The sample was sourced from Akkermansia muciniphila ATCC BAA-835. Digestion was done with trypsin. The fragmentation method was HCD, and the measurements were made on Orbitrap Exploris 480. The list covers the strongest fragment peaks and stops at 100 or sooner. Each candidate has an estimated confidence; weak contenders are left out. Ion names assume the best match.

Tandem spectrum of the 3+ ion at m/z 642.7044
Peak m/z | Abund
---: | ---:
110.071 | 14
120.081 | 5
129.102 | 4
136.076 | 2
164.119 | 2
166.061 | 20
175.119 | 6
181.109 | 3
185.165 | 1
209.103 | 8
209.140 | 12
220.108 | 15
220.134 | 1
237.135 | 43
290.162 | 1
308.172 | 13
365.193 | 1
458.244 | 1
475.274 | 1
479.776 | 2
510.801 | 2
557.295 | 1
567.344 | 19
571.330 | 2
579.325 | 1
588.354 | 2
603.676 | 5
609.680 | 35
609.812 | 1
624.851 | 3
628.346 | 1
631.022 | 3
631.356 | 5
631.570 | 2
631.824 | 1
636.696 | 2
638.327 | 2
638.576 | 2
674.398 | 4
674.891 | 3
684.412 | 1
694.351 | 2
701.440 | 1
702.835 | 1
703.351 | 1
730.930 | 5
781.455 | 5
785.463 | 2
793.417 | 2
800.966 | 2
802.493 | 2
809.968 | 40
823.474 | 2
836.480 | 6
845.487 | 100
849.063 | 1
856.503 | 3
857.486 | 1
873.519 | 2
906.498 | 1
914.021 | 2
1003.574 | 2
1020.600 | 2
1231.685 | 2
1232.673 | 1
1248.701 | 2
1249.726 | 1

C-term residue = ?
R (arginine).

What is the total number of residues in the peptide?
The peptide is 18 residues long.

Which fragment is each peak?
110.071	imm H
120.081	imm F
175.119	y1
181.109	internal-HA-CO
209.103	internal-HA
209.140	a2
237.135	b2
290.162	b6^2
308.172	b3
365.193	b4
458.244	y4-NH3
475.274	y4
510.801	y9^2
567.344	y10^2
571.330	y5-NH3
579.325	b6
588.354	y5
609.680	y17^3
624.851	y11^2
636.696	parent-H2O^3
674.398	y12^2
684.412	y6-NH3
701.440	y6
730.930	y13^2
781.455	y14^2
785.463	y7-NH3
793.417	b8
800.966	y15-H2O^2
802.493	y7
809.968	y15^2
836.480	y16-H2O^2
845.487	y16^2
856.503	y8-NH3
873.519	y8
906.498	b9
914.021	y17^2
1003.574	y9-NH3
1020.600	y9
1231.685	y11-NH3
1248.701	y11

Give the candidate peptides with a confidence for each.
VHAGTLVDLFATILSGRR, very strong, 99%